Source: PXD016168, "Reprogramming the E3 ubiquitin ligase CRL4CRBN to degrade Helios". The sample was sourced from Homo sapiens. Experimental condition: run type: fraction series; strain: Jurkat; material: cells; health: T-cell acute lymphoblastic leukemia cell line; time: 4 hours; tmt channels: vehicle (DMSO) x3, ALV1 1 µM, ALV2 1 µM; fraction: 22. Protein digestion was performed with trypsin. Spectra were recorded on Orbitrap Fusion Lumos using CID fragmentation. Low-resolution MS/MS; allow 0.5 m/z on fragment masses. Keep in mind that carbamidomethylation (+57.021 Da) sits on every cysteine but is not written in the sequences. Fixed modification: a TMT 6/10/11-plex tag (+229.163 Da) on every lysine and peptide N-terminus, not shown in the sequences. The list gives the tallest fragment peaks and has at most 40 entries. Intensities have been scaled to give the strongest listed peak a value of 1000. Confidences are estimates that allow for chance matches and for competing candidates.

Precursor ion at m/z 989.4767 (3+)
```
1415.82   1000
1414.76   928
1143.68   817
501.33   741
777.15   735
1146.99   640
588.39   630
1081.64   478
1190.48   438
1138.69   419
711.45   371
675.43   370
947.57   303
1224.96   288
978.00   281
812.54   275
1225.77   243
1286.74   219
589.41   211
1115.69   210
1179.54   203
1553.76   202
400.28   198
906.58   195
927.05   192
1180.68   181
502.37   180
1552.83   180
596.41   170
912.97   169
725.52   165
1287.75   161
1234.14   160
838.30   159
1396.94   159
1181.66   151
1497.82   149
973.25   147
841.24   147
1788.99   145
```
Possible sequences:
1) GIPVETDSEEQPYLEM[+15.9949]DLSSPQTR [high]
Modified residues: oxidation on M16; Error: +0.6 ppm; Share of listed intensity explained: 62%; Backbone bonds with an ion: 11 of 23; From protein: Caspase-8 (CASP8, Q14790); Protein positions: 368-391; Measured neutral mass: 2965.408 Da; Residues the ladder does not order: G1-I2, P3-V4, T6-E10, P12-Y13, E15-L18, P21-T23
Annotation:
501.33	y4
588.39	y5
675.43	y6
1179.54	y10
1552.83	y13
777.15	y13(2+)
841.24	y14(2+)
400.28	b2
596.41	b4
725.52	b5
1286.74	b10
1414.76	b11
838.30	b13(2+)
1146.99	b18(2+)
1190.48	b19(2+)
1396.94	b23(2+)
502.37	y4 isotope
589.41	y5 isotope
1180.68	y10 isotope
1287.75	b10 isotope
1415.82	b11 isotope
1553.76	y13 isotope